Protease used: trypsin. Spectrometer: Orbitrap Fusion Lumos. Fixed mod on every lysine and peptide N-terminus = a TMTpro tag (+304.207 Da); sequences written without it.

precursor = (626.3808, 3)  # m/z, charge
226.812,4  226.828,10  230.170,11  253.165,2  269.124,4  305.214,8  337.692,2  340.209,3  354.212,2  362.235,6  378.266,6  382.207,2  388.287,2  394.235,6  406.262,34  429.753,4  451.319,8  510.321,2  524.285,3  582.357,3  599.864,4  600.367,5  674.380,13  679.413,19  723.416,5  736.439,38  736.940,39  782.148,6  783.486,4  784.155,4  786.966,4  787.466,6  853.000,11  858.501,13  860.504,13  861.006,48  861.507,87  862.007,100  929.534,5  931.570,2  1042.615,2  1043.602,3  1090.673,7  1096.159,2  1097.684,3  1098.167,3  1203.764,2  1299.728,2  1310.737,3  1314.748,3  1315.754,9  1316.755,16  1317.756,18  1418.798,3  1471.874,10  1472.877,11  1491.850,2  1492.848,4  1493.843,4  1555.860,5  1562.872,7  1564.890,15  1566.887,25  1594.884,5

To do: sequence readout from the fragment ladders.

The precursor has m/z 626.3808 and charge 3+, which gives a neutral mass of 1876.121 Da.

In the y series, reading runs from the C-terminus and begins at water plus a proton (19.018):
y1 451.319: +432.301 = K(+304.21)
y2 582.357: +131.038 = M
y3 679.413: +97.056 = P
y? 1090.673: +411.260 = an unread stretch
y? 1203.764: +113.091 = L/I
y? 1471.874: +268.110 = possibly H + M
Remaining mass between the last y ion and MH+: 405.25 = T with the terminal +304.21

b ladder (N-terminus first), start = proton (1.007):
b1 406.262: +405.255 = T with the terminal +304.21
b? 674.380: +268.118 = possibly H + M
b? 787.466: +113.086 = L/I
b? 858.501: +71.035 = A
b? 929.534: +71.033 = A
b? 1042.615: +113.081 = L/I

Across the two ladders, b 1042.615 to the complement of y 679.413: 156.11 = R

Sequence with mass gaps: T{268.118}LAALRPMK. Any L could be I.

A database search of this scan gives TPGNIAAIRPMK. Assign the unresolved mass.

Gap 268.118 -> PGN (268.117)
Calculated mass 1876.121 Da; observed 1876.121 Da.

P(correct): 99%
Ions assigned:
y1: 451.32
y2: 582.36
y3: 679.41
y3²⁺: 340.21
y6²⁺: 510.32
y7: 1090.67
y8: 1203.76
y11: 1471.87
y11²⁺: 736.44
b1: 406.26
b4: 674.38
b5: 787.47
b6: 858.50
b7: 929.53
b8: 1042.62
b9²⁺: 599.86
y5-NH3: 931.57
a1: 378.27
internal PGN: 269.12
internal PGNI: 382.21
internal PGNIAA: 524.29
tag ion: 305.21
b9²⁺+i: 600.37
y11²⁺+i: 736.94
y11+i: 1472.88